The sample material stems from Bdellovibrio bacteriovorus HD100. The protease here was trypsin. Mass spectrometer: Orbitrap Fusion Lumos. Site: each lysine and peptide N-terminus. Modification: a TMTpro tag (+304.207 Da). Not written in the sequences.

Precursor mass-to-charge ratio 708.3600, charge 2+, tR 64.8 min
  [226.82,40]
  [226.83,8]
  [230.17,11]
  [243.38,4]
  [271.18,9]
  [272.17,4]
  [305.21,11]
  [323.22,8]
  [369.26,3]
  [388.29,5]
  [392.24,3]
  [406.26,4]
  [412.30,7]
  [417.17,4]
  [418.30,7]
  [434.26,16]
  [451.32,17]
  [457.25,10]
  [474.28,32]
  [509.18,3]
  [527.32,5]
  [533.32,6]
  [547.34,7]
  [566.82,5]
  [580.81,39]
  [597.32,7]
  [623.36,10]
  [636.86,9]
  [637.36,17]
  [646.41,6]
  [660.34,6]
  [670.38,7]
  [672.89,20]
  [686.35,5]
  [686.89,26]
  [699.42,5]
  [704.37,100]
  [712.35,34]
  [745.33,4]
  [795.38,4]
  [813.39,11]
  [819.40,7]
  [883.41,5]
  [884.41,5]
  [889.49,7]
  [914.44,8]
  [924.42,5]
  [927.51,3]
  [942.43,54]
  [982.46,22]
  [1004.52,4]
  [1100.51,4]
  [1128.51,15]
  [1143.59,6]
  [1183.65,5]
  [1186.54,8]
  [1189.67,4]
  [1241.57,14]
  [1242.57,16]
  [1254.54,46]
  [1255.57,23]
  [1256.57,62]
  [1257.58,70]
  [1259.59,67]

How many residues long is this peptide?
Length: 8 residues.

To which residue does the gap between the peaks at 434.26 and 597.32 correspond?
The peaks are 163.06 apart, matching tyrosine (Y) with residue mass 163.06.

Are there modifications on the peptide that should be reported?
No, none.

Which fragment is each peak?
y2-NH3	271.18
cleaved tag	305.21
a1	406.26
internal TEW	417.17
b1	434.26
y3-NH3	457.25
y3	474.28
internal YDTE	509.18
b2	597.32
y5	704.37
b3	712.35
b4-H2O	795.38
b4	813.39
y6	819.40
a5	914.44
b5-H2O	924.42
b5	942.43
y7	982.46
a6	1100.51
b6	1128.51

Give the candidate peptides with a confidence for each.
EYDTEWLR
Match confidence: 99%

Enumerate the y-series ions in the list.
y3, y5, y6 and y7.